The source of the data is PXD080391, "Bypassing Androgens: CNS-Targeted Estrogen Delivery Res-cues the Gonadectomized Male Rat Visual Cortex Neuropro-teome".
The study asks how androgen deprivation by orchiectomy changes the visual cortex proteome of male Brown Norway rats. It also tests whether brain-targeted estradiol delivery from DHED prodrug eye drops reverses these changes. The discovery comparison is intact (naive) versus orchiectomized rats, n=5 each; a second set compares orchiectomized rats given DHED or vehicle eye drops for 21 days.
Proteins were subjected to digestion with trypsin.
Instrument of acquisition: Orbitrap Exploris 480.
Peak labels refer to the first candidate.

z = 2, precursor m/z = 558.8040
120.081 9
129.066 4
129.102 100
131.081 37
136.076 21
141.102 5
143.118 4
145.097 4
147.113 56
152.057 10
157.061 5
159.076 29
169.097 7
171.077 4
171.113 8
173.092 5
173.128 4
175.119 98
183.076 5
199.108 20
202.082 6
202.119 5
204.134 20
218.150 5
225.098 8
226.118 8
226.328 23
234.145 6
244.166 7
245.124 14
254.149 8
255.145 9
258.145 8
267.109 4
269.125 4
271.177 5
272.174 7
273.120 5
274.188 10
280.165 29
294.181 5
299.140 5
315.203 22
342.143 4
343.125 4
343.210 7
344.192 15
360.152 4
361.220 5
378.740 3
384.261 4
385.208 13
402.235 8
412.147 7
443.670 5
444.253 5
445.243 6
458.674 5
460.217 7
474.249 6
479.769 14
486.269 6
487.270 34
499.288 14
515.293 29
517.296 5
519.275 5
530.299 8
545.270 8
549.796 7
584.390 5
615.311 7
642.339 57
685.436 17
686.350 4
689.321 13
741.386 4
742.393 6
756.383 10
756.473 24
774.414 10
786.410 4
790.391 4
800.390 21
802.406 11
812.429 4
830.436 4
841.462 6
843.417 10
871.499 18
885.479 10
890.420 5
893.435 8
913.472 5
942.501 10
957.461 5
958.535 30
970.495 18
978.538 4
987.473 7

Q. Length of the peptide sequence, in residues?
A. The peptide has 11 residues.

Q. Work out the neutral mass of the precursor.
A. Applying (m/z − 1.00728) × 2 yields 1115.593 Da.

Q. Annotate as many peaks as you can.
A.
- y1, 147.113
- y2, 218.150
- y3, 315.203
- y5, 584.390
- y6, 685.436
- y7, 756.473
- y7^2, 378.740
- y8, 871.499
- y9, 958.535
- y9^2, 479.769
- b2, 159.076
- b7, 689.321
- b8, 802.406
- b10, 970.495
- y1-H2O, 129.102
- b4-H2O, 343.125
- a2, 131.081
- a8, 774.414
- a10, 942.501
- precursor-H2O^2, 549.796

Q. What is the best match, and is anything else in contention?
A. GTSN[Deamidated]ATRIPAK
Certainty: almost certain

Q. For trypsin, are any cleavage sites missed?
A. 1: after R7.